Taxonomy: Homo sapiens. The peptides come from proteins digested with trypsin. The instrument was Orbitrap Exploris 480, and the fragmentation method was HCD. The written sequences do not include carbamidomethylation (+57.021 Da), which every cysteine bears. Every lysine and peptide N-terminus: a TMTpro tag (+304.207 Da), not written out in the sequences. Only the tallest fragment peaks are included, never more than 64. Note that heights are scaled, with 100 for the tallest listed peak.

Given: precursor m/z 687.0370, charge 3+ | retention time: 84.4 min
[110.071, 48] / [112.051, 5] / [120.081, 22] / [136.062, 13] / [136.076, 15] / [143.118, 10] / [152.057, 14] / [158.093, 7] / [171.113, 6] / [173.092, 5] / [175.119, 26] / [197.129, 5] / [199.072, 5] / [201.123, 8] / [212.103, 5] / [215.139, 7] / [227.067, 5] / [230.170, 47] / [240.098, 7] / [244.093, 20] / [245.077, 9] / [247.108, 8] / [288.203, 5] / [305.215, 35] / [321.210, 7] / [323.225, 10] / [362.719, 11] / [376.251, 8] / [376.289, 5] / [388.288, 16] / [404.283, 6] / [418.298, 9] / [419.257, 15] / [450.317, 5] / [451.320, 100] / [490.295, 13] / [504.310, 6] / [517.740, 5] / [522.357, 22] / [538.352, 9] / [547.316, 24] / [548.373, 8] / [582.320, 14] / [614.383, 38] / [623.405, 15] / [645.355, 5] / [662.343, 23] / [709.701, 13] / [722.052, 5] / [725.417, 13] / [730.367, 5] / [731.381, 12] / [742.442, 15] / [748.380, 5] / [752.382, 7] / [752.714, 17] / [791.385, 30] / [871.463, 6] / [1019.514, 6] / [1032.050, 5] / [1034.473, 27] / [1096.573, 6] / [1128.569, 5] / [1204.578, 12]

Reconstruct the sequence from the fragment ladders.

Precursor m/z 687.0370, charge 3+, neutral mass 2058.089 Da.

The y series is read from the C-terminus and starts from water plus a proton (19.018):
y1 451.320: +432.302 = K(+304.21)
y2 614.383: +163.063 = Y
y3 742.442: +128.059 = Q
Beyond the last y ion, up to the whole peptide (MH+): 1316.65 = a stretch that the mass alone does not identify

Starting from a proton (1.007), the b series reads from the N-terminus:
b1 419.257: +418.250 = N with the terminal +304.21
b2 490.295: +71.038 = A
b3 547.316: +57.021 = G
b4 662.343: +115.027 = a gap consistent with D
b5 791.385: +129.042 = E
b7 1034.473: +243.088 = a mass that would fit D + Q, or E + N, or G + W
b9 1204.578: +170.105 = a mass that would fit A + V, or G + L/I

Across the two ladders, b 1204.578 to the complement of y 742.442: 113.08 = L/I

From these steps alone: NAG<gap 115.027>E<gap 243.088><gap 170.105>LQYK. L = Leu or Ile.

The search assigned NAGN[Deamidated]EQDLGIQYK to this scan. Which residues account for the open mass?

115.027 = N[Deamidated] (calculated 115.027)
243.088 = QD (calculated 243.086)
170.105 = LG (calculated 170.106)
Total: 2058.088 Da calculated, 2058.089 Da from the precursor.

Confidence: high
Annotation: immonium Y at 136.076, AGN[Deamidated] internal at 244.093, whole tag at 305.215, b1 at 419.257, y1 at 451.320, b2 at 490.295, b3 at 547.316, y2 at 614.383, b4 at 662.343, y3-NH3 at 725.417, y3 at 742.442, y10-NH3++ at 748.380, b5 at 791.385, b7 at 1034.473, b9 at 1204.578